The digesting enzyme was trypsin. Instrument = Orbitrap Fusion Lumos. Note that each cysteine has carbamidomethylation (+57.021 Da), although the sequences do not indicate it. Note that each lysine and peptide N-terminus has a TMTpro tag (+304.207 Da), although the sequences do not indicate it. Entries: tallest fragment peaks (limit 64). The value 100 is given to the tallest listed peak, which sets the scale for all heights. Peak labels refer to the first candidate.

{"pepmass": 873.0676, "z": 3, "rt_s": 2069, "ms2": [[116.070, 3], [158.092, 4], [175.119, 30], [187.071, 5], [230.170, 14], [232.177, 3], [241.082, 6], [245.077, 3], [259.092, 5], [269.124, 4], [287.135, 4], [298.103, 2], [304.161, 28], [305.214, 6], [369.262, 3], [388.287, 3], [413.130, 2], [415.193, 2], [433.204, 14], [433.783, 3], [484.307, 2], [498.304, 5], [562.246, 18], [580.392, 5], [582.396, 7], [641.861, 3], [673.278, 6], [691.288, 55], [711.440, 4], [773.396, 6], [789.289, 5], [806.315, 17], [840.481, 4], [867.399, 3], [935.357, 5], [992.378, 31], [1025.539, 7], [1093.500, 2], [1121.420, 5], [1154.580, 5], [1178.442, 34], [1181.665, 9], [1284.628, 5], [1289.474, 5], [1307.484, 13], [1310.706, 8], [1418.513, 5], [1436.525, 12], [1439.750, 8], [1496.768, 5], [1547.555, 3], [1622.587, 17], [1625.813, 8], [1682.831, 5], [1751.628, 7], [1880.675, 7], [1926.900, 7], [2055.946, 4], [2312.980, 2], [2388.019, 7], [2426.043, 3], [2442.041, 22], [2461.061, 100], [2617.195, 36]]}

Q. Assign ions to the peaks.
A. 175.12 = y1 +R | 304.16 = y2 +E | 433.20 = y3 +E | 562.25 = y4 +E | 691.29 = y5 +E | 806.32 = y6 +D | 935.36 = y7 +E | 992.38 = y8 +G | 1121.42 = y9 +E | 1178.44 = y10 +G | 1307.48 = y11 +E | 1436.53 = y12 +E | 1622.59 = y14 +GE | 1751.63 = y15 +E | 1880.68 = y16 +E | 369.26 = b1 2+ +K | 433.78 = b2 2+ +E | 498.30 = b3 2+ +E | 1181.67 = b5 +GE | 1310.71 = b6 +E | 1439.75 = b7 +E | 1496.77 = b8 +G | 1625.81 = b9 +E | 1682.83 = b10 +G | 1926.90 = b12 +ED | 2055.95 = b13 +E | 158.09 = y1-NH3 | 287.14 = y2-NH3 | 415.19 = y3-H2O | 673.28 = y5-H2O | 789.29 = y6-NH3 | 1289.47 = y11-H2O | 1418.51 = y12-H2O | 1547.56 = y13-H2O | 2426.04 = b16-NH3 | 867.40 = precursor-NH3 3+ | 2617.20 = precursor | 187.07 = int(EG) | 241.08 = int(EE-H2O) | 245.08 = int(ED) | 259.09 = int(EE) | 305.21 = whole tag

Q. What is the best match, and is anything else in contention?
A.
1. KEEGEEEGEGEDEEEER	0.99

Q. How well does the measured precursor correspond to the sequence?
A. Error +0.1 ppm vs. calculated m/z 873.0675.

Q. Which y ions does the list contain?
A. y1, y2, y3, y4, y5, y6, y7, y8, y9, y10, y11, y12, y14, y15 and y16.

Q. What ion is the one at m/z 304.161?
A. The m/z 304.161 peak is y2, meaning the last 2 residues (ER), charge 1+.

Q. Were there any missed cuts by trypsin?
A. Yes, 1; the enzyme did not cut after K1.